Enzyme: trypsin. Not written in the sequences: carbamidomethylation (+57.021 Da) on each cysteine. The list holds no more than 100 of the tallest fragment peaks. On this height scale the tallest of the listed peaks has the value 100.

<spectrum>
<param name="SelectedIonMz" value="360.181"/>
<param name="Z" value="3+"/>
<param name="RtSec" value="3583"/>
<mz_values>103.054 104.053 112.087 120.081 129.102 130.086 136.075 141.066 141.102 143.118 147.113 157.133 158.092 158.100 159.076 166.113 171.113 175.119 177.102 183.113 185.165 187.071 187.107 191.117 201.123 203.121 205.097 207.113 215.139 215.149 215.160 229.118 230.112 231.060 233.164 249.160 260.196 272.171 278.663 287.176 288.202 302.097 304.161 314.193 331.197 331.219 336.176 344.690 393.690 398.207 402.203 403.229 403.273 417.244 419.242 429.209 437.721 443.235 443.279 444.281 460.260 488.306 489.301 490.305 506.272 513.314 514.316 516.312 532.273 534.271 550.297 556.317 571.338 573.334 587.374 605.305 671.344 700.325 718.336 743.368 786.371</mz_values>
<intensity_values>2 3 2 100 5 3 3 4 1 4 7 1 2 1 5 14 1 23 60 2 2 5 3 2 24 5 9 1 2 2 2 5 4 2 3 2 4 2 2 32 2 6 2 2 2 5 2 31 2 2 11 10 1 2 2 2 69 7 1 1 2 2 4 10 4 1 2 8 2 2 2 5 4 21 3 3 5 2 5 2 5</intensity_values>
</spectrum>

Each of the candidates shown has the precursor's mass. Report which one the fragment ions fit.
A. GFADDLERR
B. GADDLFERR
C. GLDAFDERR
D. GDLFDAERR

(A)

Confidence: near certain
Fragment ions: imm R-NH3 = 112.087 | imm F = 120.081 | y1-NH3 = 158.092 | int. AD-CO = 159.076 | y2^2 = 166.113 | y1 = 175.119 | a2 = 177.102 | int. AD = 187.071 | int. DL-CO = 201.123 | b2 = 205.097 | int. DL = 229.118 | int. DD = 231.060 | y4-NH3^2 = 278.663 | y4^2 = 287.176 | int. ADD = 302.097 | y2-NH3 = 314.193 | y2 = 331.219 | y5-NH3^2 = 336.176 | y5^2 = 344.690 | y6-NH3^2 = 393.690 | y6^2 = 402.203 | y7-NH3^2 = 429.209 | y7^2 = 437.721 | y3-NH3 = 443.235 | y3 = 460.260 | y4-NH3 = 556.317 | y5-NH3 = 671.344 | y6-NH3 = 786.371